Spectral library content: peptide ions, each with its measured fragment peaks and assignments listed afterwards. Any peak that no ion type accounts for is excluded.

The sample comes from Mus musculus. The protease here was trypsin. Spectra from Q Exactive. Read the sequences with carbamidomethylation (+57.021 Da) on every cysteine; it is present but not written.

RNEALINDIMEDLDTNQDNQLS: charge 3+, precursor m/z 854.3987
[
201.123;12 y2-H2O
219.133;14 y2
226.082;5 NE-H2O internal
228.135;3 IN internal
229.119;3 DI internal
230.078;24 ND internal
243.109;12 NQ internal
244.093;5 NE internal
245.077;5 ED internal
261.090;13 ME internal
343.161;18 IND internal
358.135;3 NQD internal
376.117;15 MED internal
400.193;3 b3
463.738;3 b8^2
471.228;19 b4
584.316;49 b5
669.406;5 a6
697.398;49 b6
811.446;7 b7
909.434;4 b8-NH3
926.470;100 b8
1039.547;38 b9
1170.593;12 b10
1299.637;5 b11
1414.650;5 b12
]
Chance of being right: 0.99